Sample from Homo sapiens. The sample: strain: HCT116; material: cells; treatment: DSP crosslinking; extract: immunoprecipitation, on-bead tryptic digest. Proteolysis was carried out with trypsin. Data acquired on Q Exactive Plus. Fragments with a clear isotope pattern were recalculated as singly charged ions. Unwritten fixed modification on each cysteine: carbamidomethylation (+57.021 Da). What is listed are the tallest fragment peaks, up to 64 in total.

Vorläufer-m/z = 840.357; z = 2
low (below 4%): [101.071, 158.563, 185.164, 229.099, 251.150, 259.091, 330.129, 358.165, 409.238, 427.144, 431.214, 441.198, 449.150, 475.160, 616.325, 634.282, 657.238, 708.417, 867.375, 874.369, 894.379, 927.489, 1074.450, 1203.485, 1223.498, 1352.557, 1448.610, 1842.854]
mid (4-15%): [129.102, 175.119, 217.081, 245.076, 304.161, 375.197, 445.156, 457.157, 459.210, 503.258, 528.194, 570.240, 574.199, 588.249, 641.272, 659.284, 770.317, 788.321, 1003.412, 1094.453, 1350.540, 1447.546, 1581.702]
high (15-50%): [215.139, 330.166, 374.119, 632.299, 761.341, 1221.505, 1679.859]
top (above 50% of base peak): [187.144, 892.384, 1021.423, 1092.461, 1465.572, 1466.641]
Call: TIDEEAEMEEQAER [confident, 99%]
Elemental formula: C66H106N18O31S
Theoretical neutral mass: 1678.6992 Da
Protein: Probable E3 ubiquitin-protein ligase HERC1 (HERC1, Q15751)
Position in protein: 1346-1359
Taxon: Homo sapiens
Measured neutral mass: 1678.699 Da
Order taken from the database: T1-I2
Peak identities: y1 = 175.12, y2 = 304.16, y3 = 375.20, y4 = 503.26, y5 = 632.30, y6 = 761.34, y7 = 892.38, y8 = 1021.42, y9 = 1092.46, y10 = 1221.51, y11 = 1350.54, y12 = 1465.57, b2 = 215.14, b3 = 330.17, b4 = 459.21, b5 = 588.25, b6 = 659.28, y7-H2O = 874.37, y8-H2O = 1003.41, y9-H2O = 1074.45, y10-H2O = 1203.49, b4-H2O = 441.20, b5-H2O = 570.24, b6-H2O = 641.27, b7-H2O = 770.32, a2 = 187.14, a4 = 431.21, internal DE-CO = 217.08, internal DE = 245.08, internal EE = 259.09, internal EEA = 330.13, internal DEE = 374.12, internal DEEA = 445.16, immonium Q = 101.07